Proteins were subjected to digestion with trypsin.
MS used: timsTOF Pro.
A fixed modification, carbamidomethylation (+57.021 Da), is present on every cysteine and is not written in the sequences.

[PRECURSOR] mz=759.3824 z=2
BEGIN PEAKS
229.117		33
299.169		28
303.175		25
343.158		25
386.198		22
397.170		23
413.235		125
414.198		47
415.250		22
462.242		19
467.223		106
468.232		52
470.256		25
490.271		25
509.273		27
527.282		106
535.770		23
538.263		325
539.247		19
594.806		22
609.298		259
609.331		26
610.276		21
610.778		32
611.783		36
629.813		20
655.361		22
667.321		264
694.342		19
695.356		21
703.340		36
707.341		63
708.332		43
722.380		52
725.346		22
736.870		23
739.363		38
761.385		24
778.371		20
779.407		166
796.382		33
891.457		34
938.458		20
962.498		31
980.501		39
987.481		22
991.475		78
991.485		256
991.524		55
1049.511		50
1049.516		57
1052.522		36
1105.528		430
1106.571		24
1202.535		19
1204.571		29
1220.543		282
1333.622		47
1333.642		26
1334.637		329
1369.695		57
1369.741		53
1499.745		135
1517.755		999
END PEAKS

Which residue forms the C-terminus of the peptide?
E, glutamate.

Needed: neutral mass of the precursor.
Neutral mass = 2 × (m/z − 1.00728) = 1516.750 Da.

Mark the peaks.
229.117 is internal-LD; 343.158 is internal-LDGG; 413.235 is b4; 462.242 is internal-AAYR; 467.223 is y3; 470.256 is b5; 509.273 is b6-H2O; 527.282 is b6; 538.263 is y4; 609.298 is y5; 610.778 is y12++; 667.321 is y13++; 722.380 is y6; 739.363 is b8; 761.385 is y7-H2O; 778.371 is b9-H2O; 779.407 is y7; 796.382 is b9; 891.457 is b10-H2O; 962.498 is b11-H2O; 980.501 is b11; 991.485 is y9; 1105.528 is y11; 1202.535 is y12-H2O; 1220.543 is y12; 1333.642 is y13; 1517.755 is precursor

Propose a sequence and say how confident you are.
LALDGGPDGLAAYRE [99%]